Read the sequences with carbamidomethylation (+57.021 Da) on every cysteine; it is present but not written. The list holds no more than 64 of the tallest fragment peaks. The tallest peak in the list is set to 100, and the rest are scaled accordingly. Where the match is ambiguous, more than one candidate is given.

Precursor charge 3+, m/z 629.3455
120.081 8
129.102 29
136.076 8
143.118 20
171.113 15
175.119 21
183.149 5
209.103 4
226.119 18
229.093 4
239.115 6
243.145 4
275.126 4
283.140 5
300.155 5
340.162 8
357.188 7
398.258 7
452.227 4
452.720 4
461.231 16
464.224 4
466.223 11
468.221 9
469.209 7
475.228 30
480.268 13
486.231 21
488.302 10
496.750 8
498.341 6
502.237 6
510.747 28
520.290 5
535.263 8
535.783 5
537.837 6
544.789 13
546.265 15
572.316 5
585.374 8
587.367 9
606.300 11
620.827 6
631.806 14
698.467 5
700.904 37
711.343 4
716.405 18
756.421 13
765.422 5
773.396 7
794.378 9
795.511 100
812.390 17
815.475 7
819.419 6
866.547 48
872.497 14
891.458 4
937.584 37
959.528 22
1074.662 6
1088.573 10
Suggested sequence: GGNKEPGATHAAPLSPILR
Match probability: 99%
Mods: none
Formula: C82H136N26O25
Calculated mass: 1885.0170 Da
Mass error: -1.2 ppm
Explained intensity: 61%
Cleavages seen: 11 of 18
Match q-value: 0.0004
Order not shown by the fragments: G1-N3, P6-A8, P13-L14, P16-L18
Peak annotations:
* 175.12 = y1
* 498.34 = y4
* 585.37 = y5
* 795.51 = y7
* 398.26 = y7^2
* 866.55 = y8
* 937.58 = y9
* 700.90 = y14^2
* 765.42 = y15^2
* 229.09 = b3
* 357.19 = b4
* 486.23 = b5
* 711.34 = b8
* 812.39 = b9
* 475.23 = b10^2
* 510.75 = b11^2
* 546.27 = b12^2
* 756.42 = y15-H2O^2
* 340.16 = b4-NH3
* 468.22 = b5-H2O
* 469.21 = b5-NH3
* 283.14 = b6-H2O^2
* 794.38 = b9-H2O
* 466.22 = b10-H2O^2
* 502.24 = b11-NH3^2
* 209.10 = int. HA
* 226.12 = int. PGA
* 239.12 = int. TH
* 243.15 = int. NK
* 464.22 = int. PGATH
* 535.26 = int. PGATHA

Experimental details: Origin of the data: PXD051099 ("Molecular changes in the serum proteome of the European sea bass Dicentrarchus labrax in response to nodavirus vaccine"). Species: Dicentrarchus labrax. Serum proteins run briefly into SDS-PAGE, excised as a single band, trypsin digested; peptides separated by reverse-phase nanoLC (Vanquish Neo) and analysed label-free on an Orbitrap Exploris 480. Sample conditions: material: blood serum. Digestion of the proteins employed trypsin. The instrument in this experiment was Orbitrap Exploris 480.